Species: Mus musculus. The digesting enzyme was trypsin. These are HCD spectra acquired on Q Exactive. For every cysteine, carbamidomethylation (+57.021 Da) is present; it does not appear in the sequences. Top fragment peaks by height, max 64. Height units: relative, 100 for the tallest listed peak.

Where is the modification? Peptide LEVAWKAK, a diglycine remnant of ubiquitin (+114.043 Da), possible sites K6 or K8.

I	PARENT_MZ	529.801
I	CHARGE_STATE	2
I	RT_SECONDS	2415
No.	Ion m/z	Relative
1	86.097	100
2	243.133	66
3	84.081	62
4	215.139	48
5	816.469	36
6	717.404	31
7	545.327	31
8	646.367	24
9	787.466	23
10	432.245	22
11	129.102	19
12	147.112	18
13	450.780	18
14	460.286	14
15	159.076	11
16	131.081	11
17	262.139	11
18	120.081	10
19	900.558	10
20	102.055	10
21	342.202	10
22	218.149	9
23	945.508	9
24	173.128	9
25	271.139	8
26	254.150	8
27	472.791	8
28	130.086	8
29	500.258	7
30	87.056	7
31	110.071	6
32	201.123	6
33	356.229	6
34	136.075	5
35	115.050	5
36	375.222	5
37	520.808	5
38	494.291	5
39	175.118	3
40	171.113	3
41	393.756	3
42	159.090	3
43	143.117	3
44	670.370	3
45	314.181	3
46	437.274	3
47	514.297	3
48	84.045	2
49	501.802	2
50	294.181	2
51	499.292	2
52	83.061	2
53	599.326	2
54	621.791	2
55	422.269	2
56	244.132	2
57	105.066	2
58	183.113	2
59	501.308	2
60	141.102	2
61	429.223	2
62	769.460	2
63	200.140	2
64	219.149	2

The site is K6, that is, LEVAWK(gg)AK. It is K6, and not K8, that fits y1 at 147.112 and y2 at 218.149.

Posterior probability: 0.99
Explained peaks: [(86.097, "immonium L/I"), (243.133, "b2"), (84.081, "immonium K-NH3"), (215.139, "a2"), (816.469, "y6"), (717.404, "y5"), (646.367, "y4"), (129.102, "y1-H2O"), (147.112, "y1"), (460.286, "y3"), (102.055, "immonium E"), (342.202, "b3"), (218.149, "y2"), (945.508, "y7"), (130.086, "y1-NH3"), (500.258, "int. AWK(gg)"), (201.123, "y2-NH3"), (171.113, "int. VA"), (159.090, "immonium W"), (143.117, "int. VA-CO"), (314.181, "int. K(gg)A"), (84.045, "immonium E-H2O"), (599.326, "b5"), (429.223, "int. WK(gg)"), (200.140, "y2-H2O")]